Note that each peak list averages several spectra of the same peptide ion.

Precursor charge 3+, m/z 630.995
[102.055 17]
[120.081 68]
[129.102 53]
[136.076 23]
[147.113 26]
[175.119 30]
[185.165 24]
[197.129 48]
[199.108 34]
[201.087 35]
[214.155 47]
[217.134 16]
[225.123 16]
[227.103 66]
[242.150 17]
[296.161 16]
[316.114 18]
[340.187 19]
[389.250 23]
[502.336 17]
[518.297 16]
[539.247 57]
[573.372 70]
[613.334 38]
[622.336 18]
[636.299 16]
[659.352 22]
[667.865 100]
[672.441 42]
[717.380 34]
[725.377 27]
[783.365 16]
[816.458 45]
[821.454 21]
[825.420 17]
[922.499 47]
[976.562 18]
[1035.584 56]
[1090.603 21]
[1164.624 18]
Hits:
  QLAEDPFNNW[Trp->Kynurenin]VALNKK - 99%
Calculated mass: 1889.9636 Da; Share of listed intensity explained: 58%; Cleavages seen: 10 of 15; From protein: Small ribosomal subunit protein bS1 (rpsA, P0AG67)
Peaks accounted for: y11++ = 667.865, y5+ = 573.372, immonium F = 120.081, b5-H2O+ = 539.247, y1-H2O+ = 129.102, a2+ = 214.155, y6+ = 672.441, int. AE = 201.087, y12++ = 725.377, y1+ = 147.113, y3+ = 389.250, y11-NH3++ = 659.352, y9+ = 1090.603, y8+ = 976.562, int. AED = 316.114, b2+ = 242.150, y14++ = 825.420, y4+ = 502.336, immonium E = 102.055, b6-H2O+ = 636.299, b3-NH3+ = 296.161, b2-NH3+ = 225.123, b7-H2O+ = 783.365

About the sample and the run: Material from Escherichia coli was analysed. The technique used to fragment the peptides was HCD.